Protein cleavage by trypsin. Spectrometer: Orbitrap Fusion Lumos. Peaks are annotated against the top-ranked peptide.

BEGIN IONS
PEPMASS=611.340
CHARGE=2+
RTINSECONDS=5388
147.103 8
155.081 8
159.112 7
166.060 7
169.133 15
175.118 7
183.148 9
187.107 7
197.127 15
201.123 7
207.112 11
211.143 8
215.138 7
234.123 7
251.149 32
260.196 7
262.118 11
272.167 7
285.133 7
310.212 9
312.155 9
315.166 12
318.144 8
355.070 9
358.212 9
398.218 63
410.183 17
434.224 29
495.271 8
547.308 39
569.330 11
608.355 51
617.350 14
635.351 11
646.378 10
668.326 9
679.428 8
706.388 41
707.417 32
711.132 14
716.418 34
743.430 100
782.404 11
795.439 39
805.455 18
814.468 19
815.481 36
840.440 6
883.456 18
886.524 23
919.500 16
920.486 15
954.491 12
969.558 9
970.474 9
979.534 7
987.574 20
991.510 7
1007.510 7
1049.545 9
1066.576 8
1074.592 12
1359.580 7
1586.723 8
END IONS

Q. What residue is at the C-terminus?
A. Lysine, written K.

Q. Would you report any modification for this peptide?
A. Nope.

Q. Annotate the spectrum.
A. a2 207.112 | y2 260.196 | b3-H2O 318.144 | y5 617.350 | y6 716.418 | y7 815.481 | y8 886.524 | y9-H2O 969.558 | y9 987.574 | y10 1074.592

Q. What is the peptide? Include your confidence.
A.
#1 FSTAVVEDILK: high

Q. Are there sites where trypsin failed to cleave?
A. Zero missed sites.

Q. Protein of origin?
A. Aminomethyltransferase (g.15043, A0A1B6GE21, Cuerna arida), residues 251 to 261.

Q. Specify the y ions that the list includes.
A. y2, y5, y6, y7, y8, y9 and y10.

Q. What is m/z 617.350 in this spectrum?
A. m/z 617.350 is assigned as y5, that is, the last 5 residues (EDILK), charge 1+.